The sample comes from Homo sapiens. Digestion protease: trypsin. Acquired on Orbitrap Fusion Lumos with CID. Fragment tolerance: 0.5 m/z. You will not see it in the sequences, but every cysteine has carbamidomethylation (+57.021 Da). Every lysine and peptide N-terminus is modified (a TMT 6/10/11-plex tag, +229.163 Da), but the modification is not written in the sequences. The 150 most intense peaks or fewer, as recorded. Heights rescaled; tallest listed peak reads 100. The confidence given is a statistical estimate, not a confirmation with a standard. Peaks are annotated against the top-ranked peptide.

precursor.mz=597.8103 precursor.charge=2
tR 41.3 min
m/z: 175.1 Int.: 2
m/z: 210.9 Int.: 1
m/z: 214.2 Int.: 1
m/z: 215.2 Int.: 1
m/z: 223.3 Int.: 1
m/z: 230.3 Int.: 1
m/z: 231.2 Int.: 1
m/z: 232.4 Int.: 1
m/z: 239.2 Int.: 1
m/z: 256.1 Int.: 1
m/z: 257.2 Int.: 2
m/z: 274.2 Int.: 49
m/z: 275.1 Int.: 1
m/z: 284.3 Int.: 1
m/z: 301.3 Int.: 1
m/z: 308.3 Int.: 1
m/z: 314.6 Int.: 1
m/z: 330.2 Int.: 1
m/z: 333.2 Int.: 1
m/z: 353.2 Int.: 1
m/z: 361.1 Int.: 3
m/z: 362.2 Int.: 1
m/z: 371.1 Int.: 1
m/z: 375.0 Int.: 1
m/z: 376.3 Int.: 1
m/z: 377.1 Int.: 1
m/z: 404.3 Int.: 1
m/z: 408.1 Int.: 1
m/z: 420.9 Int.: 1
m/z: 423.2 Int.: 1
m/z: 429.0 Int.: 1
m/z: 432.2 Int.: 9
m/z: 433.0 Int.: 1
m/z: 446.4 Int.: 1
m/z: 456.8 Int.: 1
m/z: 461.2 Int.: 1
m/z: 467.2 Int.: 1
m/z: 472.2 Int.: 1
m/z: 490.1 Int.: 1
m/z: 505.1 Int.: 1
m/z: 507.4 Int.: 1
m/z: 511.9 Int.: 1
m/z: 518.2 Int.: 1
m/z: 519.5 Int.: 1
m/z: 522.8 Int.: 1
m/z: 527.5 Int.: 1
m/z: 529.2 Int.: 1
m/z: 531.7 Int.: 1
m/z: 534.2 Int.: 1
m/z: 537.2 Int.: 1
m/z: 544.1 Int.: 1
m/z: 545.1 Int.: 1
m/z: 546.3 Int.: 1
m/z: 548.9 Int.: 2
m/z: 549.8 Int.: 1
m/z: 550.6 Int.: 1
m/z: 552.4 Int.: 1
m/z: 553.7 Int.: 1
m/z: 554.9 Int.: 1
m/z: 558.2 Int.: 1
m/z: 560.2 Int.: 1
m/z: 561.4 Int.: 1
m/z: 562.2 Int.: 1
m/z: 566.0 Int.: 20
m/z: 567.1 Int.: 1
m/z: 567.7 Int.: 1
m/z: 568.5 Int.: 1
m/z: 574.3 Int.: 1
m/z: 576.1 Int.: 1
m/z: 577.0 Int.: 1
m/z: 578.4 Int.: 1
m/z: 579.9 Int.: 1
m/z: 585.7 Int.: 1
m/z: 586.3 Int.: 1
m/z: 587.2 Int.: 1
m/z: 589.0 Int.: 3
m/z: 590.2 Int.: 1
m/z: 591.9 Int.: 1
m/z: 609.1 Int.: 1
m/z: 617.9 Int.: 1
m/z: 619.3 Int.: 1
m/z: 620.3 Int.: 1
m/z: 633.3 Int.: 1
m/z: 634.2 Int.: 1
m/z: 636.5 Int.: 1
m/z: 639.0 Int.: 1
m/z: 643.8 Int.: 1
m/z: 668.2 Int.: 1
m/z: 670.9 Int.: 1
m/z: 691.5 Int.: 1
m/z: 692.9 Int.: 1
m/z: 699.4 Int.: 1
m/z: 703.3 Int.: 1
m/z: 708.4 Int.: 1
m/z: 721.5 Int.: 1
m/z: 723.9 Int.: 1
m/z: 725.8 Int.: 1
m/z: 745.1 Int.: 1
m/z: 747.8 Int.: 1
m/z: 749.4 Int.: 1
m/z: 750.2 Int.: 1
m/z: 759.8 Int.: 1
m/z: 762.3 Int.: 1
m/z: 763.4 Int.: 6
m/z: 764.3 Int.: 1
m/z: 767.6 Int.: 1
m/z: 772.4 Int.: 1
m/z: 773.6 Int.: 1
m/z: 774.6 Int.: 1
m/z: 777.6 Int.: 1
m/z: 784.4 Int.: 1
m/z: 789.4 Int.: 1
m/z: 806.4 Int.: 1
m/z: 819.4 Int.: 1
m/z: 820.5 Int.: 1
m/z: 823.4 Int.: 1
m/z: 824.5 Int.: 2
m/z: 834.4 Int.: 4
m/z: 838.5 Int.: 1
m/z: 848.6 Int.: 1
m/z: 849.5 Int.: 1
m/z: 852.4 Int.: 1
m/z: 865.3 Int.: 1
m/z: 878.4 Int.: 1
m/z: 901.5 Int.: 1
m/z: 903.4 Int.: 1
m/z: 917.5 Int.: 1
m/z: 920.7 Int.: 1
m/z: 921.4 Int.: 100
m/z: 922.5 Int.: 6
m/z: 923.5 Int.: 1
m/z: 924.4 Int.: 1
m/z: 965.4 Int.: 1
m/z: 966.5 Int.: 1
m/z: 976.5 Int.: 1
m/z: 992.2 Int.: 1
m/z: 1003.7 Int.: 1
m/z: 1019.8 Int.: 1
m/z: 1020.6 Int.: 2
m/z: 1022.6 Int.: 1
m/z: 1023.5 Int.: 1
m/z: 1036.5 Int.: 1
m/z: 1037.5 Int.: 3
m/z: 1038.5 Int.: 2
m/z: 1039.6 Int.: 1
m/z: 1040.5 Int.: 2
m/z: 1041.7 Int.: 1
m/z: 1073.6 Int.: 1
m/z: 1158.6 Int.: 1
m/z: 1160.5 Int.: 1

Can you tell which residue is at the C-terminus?
R (arginine).

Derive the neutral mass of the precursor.
In daltons, 1193.606, from (m/z − 1.00728) × 2.

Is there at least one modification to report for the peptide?
No.

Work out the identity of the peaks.
- y2, 274.2
- y7, 763.4
- y8, 834.4
- b1, 361.1
- b2, 432.2
- b7, 921.4
- b8, 1020.6
- y2-NH3, 257.2
- precursor-H2O++, 589.0
- b1 iso1, 362.2
- y7 iso1, 764.3
- b7 iso1, 922.5

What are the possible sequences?
MAPGYGDVR
How sure: 0.99